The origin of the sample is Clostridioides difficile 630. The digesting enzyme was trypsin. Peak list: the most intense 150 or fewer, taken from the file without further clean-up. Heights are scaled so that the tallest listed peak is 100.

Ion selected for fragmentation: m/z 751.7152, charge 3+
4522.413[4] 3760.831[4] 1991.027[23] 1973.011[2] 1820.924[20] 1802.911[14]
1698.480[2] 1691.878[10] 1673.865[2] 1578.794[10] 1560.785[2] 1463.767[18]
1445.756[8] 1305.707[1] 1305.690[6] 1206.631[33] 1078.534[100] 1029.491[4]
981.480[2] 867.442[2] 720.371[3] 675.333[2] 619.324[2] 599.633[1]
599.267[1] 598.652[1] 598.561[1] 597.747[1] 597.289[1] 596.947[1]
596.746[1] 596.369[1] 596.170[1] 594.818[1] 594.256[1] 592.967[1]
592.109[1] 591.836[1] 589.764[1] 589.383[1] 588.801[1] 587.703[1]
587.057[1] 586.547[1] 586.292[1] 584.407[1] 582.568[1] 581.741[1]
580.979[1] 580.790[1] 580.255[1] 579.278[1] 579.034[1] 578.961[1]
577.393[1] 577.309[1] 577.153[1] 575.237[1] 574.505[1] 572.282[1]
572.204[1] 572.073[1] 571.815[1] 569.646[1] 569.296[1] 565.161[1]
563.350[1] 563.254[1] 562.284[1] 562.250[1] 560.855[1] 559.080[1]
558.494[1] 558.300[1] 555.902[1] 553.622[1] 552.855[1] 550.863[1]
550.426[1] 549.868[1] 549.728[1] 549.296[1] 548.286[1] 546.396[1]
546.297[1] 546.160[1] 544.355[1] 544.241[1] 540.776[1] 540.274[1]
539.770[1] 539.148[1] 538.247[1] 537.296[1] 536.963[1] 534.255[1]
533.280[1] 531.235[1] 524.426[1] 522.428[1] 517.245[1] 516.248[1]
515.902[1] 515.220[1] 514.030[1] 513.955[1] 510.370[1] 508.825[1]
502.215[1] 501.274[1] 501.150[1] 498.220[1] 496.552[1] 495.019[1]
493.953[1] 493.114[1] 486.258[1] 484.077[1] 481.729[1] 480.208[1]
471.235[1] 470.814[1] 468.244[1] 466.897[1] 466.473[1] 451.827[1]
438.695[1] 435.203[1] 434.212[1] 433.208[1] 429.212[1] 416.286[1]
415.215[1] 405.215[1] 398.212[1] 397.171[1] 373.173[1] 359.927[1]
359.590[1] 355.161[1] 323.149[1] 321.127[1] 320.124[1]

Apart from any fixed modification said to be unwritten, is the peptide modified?
No modifications to list.

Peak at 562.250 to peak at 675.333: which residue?
The residue mass of leucine or isoleucine (L/I) is 113.084, which matches the gap of 113.083.

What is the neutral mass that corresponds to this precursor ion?
The calculation (m/z − 1.00728) × 3 returns 2252.124 Da.

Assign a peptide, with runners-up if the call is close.
DFGIEIDGTVKPNFTAIMER, very strong

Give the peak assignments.
| m/z | ion |
|---|---|
| 320.124 | b3 |
| 321.127 | b3 M+1 |
| 373.173 | internal DGTV |
| 405.215 | a4 |
| 433.208 | b4 |
| 434.212 | b4 M+1 |
| 435.203 | y3 |
| 534.255 | a5 |
| 539.770 | y9²⁺ |
| 540.274 | y9²⁺ M+1 |
| 540.776 | y9²⁺ M+2 |
| 544.241 | b5-H2O |
| 548.286 | y4 |
| 562.250 | b5 |
| 563.254 | b5 M+1 |
| 594.818 | y10-H2O²⁺ |
| 619.324 | y5 |
| 675.333 | b6 |
| 720.371 | y6 |
| 867.442 | y7 |
| 981.480 | y8 |
| 1029.491 | b10-H2O |
| 1078.534 | y9 |
| 1206.631 | y10 |
| 1305.690 | y11 |
| 1445.756 | y13-H2O |
| 1463.767 | y13 |
| 1560.785 | y14-H2O |
| 1578.794 | y14 |
| 1673.865 | y15-H2O |
| 1691.878 | y15 |
| 1802.911 | y16-H2O |
| 1820.924 | y16 |
| 1973.011 | y18-H2O |
| 1991.027 | y18 |

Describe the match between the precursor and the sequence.
A theoretical m/z of 751.7122 puts the error at +4.0 ppm.